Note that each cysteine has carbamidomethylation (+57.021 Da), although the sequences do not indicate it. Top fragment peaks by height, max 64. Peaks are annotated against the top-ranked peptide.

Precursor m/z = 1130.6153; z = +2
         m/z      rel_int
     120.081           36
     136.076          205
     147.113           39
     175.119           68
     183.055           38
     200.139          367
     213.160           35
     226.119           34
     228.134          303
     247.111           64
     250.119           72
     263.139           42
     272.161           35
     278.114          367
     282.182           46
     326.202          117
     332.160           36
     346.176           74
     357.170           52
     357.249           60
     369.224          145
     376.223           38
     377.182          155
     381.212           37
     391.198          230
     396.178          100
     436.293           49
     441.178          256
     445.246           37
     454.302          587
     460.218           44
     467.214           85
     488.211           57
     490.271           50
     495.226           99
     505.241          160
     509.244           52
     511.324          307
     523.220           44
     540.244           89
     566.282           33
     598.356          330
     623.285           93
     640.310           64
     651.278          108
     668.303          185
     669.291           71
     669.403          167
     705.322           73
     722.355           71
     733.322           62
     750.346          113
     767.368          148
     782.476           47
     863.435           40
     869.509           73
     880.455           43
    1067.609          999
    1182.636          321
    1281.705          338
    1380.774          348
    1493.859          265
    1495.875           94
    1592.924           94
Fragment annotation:
| m/z | ion |
|---|---|
| 147.113 | y1 +K |
| 357.249 | y3 +PL |
| 454.302 | y4 +P |
| 511.324 | y5 +G |
| 598.356 | y6 +S |
| 782.476 | y8 +LA |
| 869.509 | y9 +S |
| 1067.609 | y11 +PT |
| 1182.636 | y12 +D |
| 1281.705 | y13 +V |
| 1380.774 | y14 +V |
| 1493.859 | y15 +I |
| 1592.924 | y16 +V |
| 228.134 | b2 +NI |
| 391.198 | b3 +Y |
| 505.241 | b4 +N |
| 668.303 | b5 +Y |
| 767.368 | b6 +V |
| 880.455 | b7 +I |
| 436.293 | y4-H2O |
| 488.211 | b4-NH3 |
| 651.278 | b5-NH3 |
| 750.346 | b6-NH3 |
| 863.435 | b7-NH3 |
| 200.139 | a2 |
| 640.310 | a5 |
| 213.160 | VI internal |
| 250.119 | YN-CO internal |
| 263.139 | YV internal |
| 272.161 | SLA internal |
| 278.114 | YN internal |
| 376.223 | YVI internal |
| 377.182 | NYV internal |
| 441.178 | YNY internal |
| 540.244 | YNYV internal |
| 136.076 | imm Y |
Match: NIYNYVIVVDPTSLASGPPLK, probability 0.99
Modifications: none | Error: +0.4 ppm | Bonds covered: 16 of 20 | Taxon: Spodoptera frugiperda | Precursor neutral mass: 2259.216 Da | Stretches of unproven order: N1-I2, P11-T12, L14-A15, P19-L20

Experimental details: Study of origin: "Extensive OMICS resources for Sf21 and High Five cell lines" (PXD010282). The study covers Spodoptera frugiperda and Trichoplusia ni. Enzyme used for proteolysis: trypsin. Multiply charged fragments may be listed at their singly charged m/z, since the data were charge-deconvoluted.